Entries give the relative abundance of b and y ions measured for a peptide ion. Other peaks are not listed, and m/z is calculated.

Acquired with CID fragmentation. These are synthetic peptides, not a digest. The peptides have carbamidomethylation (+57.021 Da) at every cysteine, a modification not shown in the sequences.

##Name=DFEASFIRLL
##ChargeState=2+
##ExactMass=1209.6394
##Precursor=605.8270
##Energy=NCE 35
Product m/z;abundance;annotation
245.186;33;y2
263.103;24;b2
331.223;1;y5^2+
392.145;24;b3
401.287;100;y3
410.258;1;y7^2+
463.182;32;b4
474.779;18;y8^2+
483.738;60;b8^2+
514.371;75;y4
540.280;43;b9^2+
550.214;36;b5
661.440;53;y5
697.283;27;b6
748.472;68;y6
810.367;59;b7
819.509;53;y7
948.551;29;y8
966.468;89;b8
1079.552;22;b9
1095.620;1;y9
END

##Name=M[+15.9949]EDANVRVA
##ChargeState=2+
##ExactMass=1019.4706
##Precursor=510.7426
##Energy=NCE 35
Product m/z;abundance;annotation
189.123;10;y2
277.085;25;b2
315.190;1;y6^2+
345.224;67;y3
392.112;23;b3
416.685;42;b7^2+
437.225;1;y8^2+
444.293;28;y4
463.149;18;b4
466.219;100;b8^2+
558.336;35;y5
577.192;11;b5
629.373;38;y6
676.261;26;b6
744.400;78;y7
832.362;17;b7
873.442;6;y8
931.430;1;b8
END

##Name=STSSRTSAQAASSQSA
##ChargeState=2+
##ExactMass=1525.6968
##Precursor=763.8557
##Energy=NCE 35
Product m/z;abundance;annotation
305.146;2;y3
389.688;4;b8^2+
392.178;2;y4
479.210;8;y5
489.236;2;b10^2+
519.252;9;b5
524.755;1;b11^2+
550.247;24;y6
568.271;1;b12^2+
611.787;1;b13^2+
620.300;9;b6
621.284;25;y7
626.300;5;y13^2+
669.816;16;y14^2+
675.816;19;b14^2+
707.332;11;b7
719.332;100;b15^2+
720.340;8;y15^2+
749.342;17;y8
778.369;29;b8
820.380;6;y9
906.428;39;b9
907.412;17;y10
977.465;73;b10
1008.459;7;y11
1048.502;15;b11
1135.534;10;b12
1164.560;1;y12
1222.566;6;b13
1251.592;1;y13
1338.624;2;y14
1350.624;1;b14
END

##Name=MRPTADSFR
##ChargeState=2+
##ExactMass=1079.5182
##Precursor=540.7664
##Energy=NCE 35
Product m/z;abundance;annotation
175.119;7;y1
279.147;1;b5^2+
288.149;28;b2
298.145;1;y5^2+
322.187;2;y2
348.669;1;y6^2+
380.176;1;b7^2+
385.202;3;b3
397.196;10;y7^2+
409.219;98;y3
453.711;1;b8^2+
475.246;3;y8^2+
486.249;1;b4
524.246;5;y4
557.286;2;b5
595.283;4;y5
672.313;100;b6
696.331;3;y6
759.345;7;b7
793.384;96;y7
906.414;12;b8
949.485;1;y8
END

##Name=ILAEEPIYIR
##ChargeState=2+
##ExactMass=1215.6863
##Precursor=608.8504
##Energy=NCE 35
Product m/z;abundance;annotation
175.119;1;y1
227.175;22;b2
288.203;4;y2
298.213;8;b3
331.205;1;y5^2+
395.727;1;y6^2+
427.255;12;b4
451.266;6;y3
460.248;1;y7^2+
495.766;9;y8^2+
552.308;3;y9^2+
556.298;28;b5
564.350;1;y4
653.350;1;b6
661.403;67;y5
766.435;4;b7
790.446;29;y6
919.488;26;y7
929.498;4;b8
990.525;100;y8
1042.582;3;b9
1103.609;2;y9
END

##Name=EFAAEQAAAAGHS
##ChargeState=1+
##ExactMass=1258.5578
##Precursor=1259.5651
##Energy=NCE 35
Product m/z;abundance;annotation
371.167;2;y4
419.193;2;b4
442.204;9;y5
513.242;13;y6
548.235;2;b5
584.279;11;y7
676.294;2;b6
712.337;8;y8
747.331;7;b7
818.368;17;b8
841.380;7;y9
889.405;32;b9
912.417;9;y10
960.442;28;b10
983.454;11;y11
1017.464;17;b11
1130.522;8;y12
1154.522;100;b12
END

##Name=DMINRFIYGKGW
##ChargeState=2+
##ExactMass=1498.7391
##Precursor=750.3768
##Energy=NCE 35
Product m/z;abundance;annotation
247.075;3;b2
262.119;6;y2
360.159;1;b3
362.195;1;y6^2+
389.189;1;b6^2+
390.214;9;y3
447.235;21;y4
474.202;1;b4
513.780;1;y8^2+
527.263;1;b8^2+
555.774;1;b9^2+
570.801;6;y9^2+
610.298;36;y5
619.821;3;b10^2+
627.343;12;y10^2+
630.303;16;b5
648.332;67;b11^2+
692.863;45;y11^2+
723.382;6;y6
777.371;13;b6
870.451;5;y7
890.455;100;b7
1026.552;5;y8
1053.519;86;b8
1110.540;42;b9
1140.595;9;y9
1238.635;25;b10
1253.679;3;y10
1295.656;1;b11
1384.719;1;y11
END

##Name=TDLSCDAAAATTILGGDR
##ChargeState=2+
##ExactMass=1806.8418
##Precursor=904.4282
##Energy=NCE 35
Product m/z;abundance;annotation
290.146;1;y2
330.166;2;b3
347.167;6;y3
404.189;40;y4
417.198;3;b4
452.248;1;y9^2+
517.273;58;y5
523.285;1;y11^2+
577.229;4;b5
616.318;1;y13^2+
630.357;34;y6
692.256;9;b6
696.333;2;y14^2+
731.405;48;y7
739.849;6;y15^2+
763.293;15;b7
796.391;15;y16^2+
832.452;90;y8
834.330;42;b8
853.904;1;y17^2+
903.489;1;y9
974.527;100;y10
976.404;37;b10
1045.564;54;y11
1077.452;20;b11
1116.601;24;y12
1178.499;6;b12
1231.628;18;y13
1291.583;10;b13
1391.658;17;y14
1404.667;25;b14
1461.689;3;b15
1478.690;8;y15
1518.710;1;b16
1591.774;1;y16
1633.737;5;b17
END

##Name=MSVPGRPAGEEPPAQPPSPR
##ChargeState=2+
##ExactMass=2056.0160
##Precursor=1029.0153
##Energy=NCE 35
Product m/z;abundance;annotation
318.148;1;b3
359.204;1;y3
415.201;1;b4
456.257;1;y4
472.222;1;b5
538.280;1;y10^2+
553.309;14;y5
556.264;2;b11^2+
604.790;1;b12^2+
628.324;8;b6
631.312;2;y12^2+
653.316;1;b13^2+
681.368;4;y6
688.835;1;b14^2+
715.357;1;y14^2+
725.376;1;b7
752.405;2;y7
793.408;1;y15^2+
796.413;3;b8
801.391;1;b16^2+
821.918;1;y16^2+
849.458;5;y8
853.435;2;b9
870.445;15;y17^2+
893.433;1;b18^2+
919.979;6;y18^2+
941.959;1;b19^2+
946.510;100;y9
963.495;9;y19^2+
982.477;24;b10
1075.553;12;y10
1111.520;62;b11
1204.596;2;y11
1208.573;1;b12
1261.617;3;y12
1305.626;1;b13
1332.654;1;y13
1376.663;5;b14
1429.707;32;y14
1504.721;19;b15
1585.808;1;y15
1601.774;1;b16
1642.830;1;y16
1698.827;1;b17
1739.882;1;y17
1785.859;2;b18
1838.951;1;y18
1882.912;1;b19
1925.983;1;y19
END

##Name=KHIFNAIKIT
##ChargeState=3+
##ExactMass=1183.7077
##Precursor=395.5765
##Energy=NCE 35
Product m/z;abundance;annotation
120.066;25;y1
181.126;1;y3^2+
190.126;1;b3^2+
233.150;12;y2
237.668;6;y4^2+
263.660;12;b4^2+
266.161;7;b2
273.186;9;y5^2+
320.682;11;b5^2+
330.208;15;y6^2+
356.200;31;b6^2+
361.245;63;y3
379.245;28;b3
403.742;16;y7^2+
412.742;6;b7^2+
460.284;16;y8^2+
474.329;100;y4
476.790;20;b8^2+
526.314;28;b4
528.814;6;y9^2+
545.366;58;y5
640.357;4;b5
659.409;24;y6
711.394;7;b6
806.477;1;y7
824.478;12;b7
919.561;1;y8
952.573;2;b8
END

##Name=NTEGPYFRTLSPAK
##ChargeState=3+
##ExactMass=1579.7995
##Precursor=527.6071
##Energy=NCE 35
Product m/z;abundance;annotation
158.105;1;y3^2+
201.621;1;y4^2+
216.098;23;b2
218.150;1;y2
258.163;1;y5^2+
315.203;1;y3
345.140;5;b3
386.737;2;y7^2+
402.162;6;b4
402.235;6;y4
483.227;3;b8^2+
499.215;1;b5
533.751;1;b9^2+
541.803;1;y9^2+
590.293;14;b10^2+
590.330;14;y10^2+
616.366;1;y6
618.840;93;y11^2+
633.809;1;b11^2+
662.278;1;b6
683.362;100;y12^2+
717.854;2;b13^2+
733.886;9;y13^2+
772.468;1;y7
809.346;1;b7
919.536;1;y8
965.448;1;b8
1179.579;1;b10
1179.652;1;y10
1266.611;1;b11
END

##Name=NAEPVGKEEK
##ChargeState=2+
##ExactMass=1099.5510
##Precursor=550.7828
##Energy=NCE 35
Product m/z;abundance;annotation
186.087;11;b2
276.155;9;y2
315.130;24;b3
345.195;1;y6^2+
393.721;7;y7^2+
405.198;3;y3
412.183;1;b4
413.209;1;b8^2+
458.243;6;y8^2+
493.761;10;y9^2+
511.251;3;b5
533.293;22;y4
568.273;2;b6
590.314;6;y5
689.383;2;y6
696.367;1;b7
786.436;100;y7
825.410;14;b8
915.478;10;y8
954.453;6;b9
986.515;1;y9
END

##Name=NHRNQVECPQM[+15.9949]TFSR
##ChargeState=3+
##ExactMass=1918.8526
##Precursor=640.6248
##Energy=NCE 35
Product m/z;abundance;annotation
204.609;1;b3^2+
205.113;1;y3^2+
252.109;9;b2
255.637;1;y4^2+
262.151;8;y2
325.660;17;b5^2+
329.155;4;y5^2+
375.194;29;b6^2+
393.184;2;y6^2+
408.210;6;b3
439.715;57;b7^2+
441.711;53;y7^2+
510.267;21;y4
519.730;65;b8^2+
521.726;43;y8^2+
522.253;43;b4
568.257;10;b9^2+
586.247;8;y9^2+
632.286;52;b10^2+
650.312;8;b5
657.302;18;y5
699.811;2;y11^2+
705.804;10;b11^2+
749.380;15;b6
756.328;4;b12^2+
756.832;6;y12^2+
785.361;9;y6
829.862;3;b13^2+
834.883;42;y13^2+
873.378;3;b14^2+
878.423;33;b7
882.414;100;y7
903.412;2;y14^2+
1038.453;14;b8
1042.444;29;y8
1135.506;1;b9
1171.487;15;y9
1263.565;1;b10
1270.555;2;y10
1512.657;1;y12
END

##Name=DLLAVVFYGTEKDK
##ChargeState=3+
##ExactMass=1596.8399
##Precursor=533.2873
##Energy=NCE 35
Product m/z;abundance;annotation
195.621;1;y3^2+
229.118;10;b2
260.142;1;y4^2+
262.140;1;y2
310.666;1;y5^2+
339.177;1;y6^2+
342.202;4;b3
390.235;1;y3
413.239;3;b4
420.709;1;y7^2+
494.243;3;y8^2+
512.308;3;b5
519.277;1;y4
543.777;6;y9^2+
593.311;12;y10^2+
611.376;1;b6
620.325;1;y5
628.830;22;y11^2+
668.861;3;b12^2+
685.372;100;y12^2+
726.374;2;b13^2+
741.914;1;y13^2+
758.445;1;b7
840.410;1;y7
921.508;1;b8
978.529;1;b9
987.478;1;y8
1079.577;1;b10
1086.547;1;y9
1208.620;1;b11
1336.715;1;b12
END